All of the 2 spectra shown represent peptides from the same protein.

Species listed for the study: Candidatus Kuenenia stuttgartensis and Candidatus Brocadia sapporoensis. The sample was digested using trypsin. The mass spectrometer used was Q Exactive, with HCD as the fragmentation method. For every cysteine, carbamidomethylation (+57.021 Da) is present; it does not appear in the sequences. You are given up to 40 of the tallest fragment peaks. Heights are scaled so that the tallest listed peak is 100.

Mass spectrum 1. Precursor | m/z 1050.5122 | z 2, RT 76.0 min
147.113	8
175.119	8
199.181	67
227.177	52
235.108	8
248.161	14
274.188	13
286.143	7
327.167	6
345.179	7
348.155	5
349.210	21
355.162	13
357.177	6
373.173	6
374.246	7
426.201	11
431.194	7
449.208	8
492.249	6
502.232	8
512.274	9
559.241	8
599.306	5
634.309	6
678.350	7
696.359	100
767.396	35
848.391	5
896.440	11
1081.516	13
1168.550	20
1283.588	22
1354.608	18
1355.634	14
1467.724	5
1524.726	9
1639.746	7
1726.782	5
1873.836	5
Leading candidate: IIFSN[Deamidated]GLADSGQEAPSYTTK - 99%
Peak identities:
  147.113 y1
  199.181 a2
  227.177 b2
  235.108 int. FS
  248.161 y2
  286.143 int. N[Deamidated]GL
  348.155 int. PSY
  349.210 y3
  357.177 int. N[Deamidated]GLA
  373.173 int. SN[Deamidated]GL
  374.246 b3
  426.201 int. QEAP
  449.208 int. PSYT
  512.274 y4
  599.306 y5
  678.350 y6-H2O
  696.359 y6
  767.396 y7
  896.440 y8
  1081.516 y10
  1168.550 y11
  1283.588 y12
  1354.608 y13
  1524.726 y15
  1639.746 y16
  1726.782 y17
  1873.836 y18

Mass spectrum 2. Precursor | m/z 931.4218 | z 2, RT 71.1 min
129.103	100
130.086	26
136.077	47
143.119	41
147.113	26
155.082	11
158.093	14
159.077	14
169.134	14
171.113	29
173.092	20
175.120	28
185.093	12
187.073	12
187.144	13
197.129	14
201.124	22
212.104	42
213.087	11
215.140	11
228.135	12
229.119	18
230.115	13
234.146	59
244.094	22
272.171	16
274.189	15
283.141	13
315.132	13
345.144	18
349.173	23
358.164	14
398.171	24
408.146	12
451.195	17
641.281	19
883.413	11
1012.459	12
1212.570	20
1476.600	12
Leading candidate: ATGADAYTVEELYEN[Deamidated]SK - 99%
Peak identities:
  129.103 y1-H2O
  130.086 y1-NH3
  136.077 Imm-Y
  147.113 y1
  155.082 b2-H2O
  159.077 int. TG
  173.092 b2
  187.073 int. AD
  201.124 int. TV
  212.104 b3-H2O
  229.119 int. VE
  230.115 b3
  234.146 y2
  244.094 int. GAD
  283.141 b4-H2O
  315.132 int. GADA
  345.144 int. TGAD
  349.173 y3
  358.164 int. VEE
  398.171 b5-H2O
  641.281 y5
  883.413 y7
  1012.459 y8
  1212.570 y10

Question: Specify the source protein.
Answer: Exported protein (KsCSTR_37890, Q1Q637, Kuenenia stuttgartiensis).

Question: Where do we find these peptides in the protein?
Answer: IIFSNGLADSGQEAPSYTTK (122-141), ATGADAYTVEELYENSK (159-175).

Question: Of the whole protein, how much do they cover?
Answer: The protein has 260 residues and they cover 37 of them (14%).